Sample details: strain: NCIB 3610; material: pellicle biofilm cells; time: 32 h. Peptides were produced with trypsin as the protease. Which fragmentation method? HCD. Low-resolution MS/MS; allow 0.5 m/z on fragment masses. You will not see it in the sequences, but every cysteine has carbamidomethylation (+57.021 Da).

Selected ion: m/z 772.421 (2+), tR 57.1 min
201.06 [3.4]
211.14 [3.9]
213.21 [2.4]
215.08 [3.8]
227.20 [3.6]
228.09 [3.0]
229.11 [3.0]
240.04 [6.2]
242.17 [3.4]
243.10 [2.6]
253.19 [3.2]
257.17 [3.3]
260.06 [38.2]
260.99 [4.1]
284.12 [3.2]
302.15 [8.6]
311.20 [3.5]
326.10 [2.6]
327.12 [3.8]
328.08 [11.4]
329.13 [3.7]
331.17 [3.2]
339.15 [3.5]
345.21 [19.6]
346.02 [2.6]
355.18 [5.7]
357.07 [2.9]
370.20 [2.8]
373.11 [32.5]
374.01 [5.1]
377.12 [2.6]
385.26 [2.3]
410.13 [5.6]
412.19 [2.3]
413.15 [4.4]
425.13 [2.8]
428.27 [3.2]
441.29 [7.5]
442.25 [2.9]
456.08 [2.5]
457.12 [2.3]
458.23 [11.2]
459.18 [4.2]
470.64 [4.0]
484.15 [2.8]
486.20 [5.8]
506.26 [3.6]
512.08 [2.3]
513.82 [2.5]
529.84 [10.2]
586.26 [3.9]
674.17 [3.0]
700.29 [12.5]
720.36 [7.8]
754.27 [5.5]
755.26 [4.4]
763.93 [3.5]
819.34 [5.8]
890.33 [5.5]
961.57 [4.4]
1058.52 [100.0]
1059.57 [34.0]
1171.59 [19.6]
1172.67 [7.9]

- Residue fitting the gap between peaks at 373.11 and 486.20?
  The gap equals 113.09 and corresponds to leucine or isoleucine (L/I), which has a residue mass of 113.08.

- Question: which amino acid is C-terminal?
  R = arginine.

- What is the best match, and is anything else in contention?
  {"GMAILPAAVTLEMAR": "99%"}

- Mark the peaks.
  377.12: y3; 506.26: y4; 720.36: y6; 819.34: y7; 410.13: y7++; 890.33: y8; 961.57: y9; 1058.52: y10; 529.84: y10++; 1171.59: y11; 586.26: y11++; 260.06: b3; 373.11: b4; 486.20: b5; 242.17: b3-H2O; 355.18: b4-H2O; 345.21: a4; 458.23: a5; 374.01: b4 M+1; 1059.57: y10 M+1; 1172.67: y11 M+1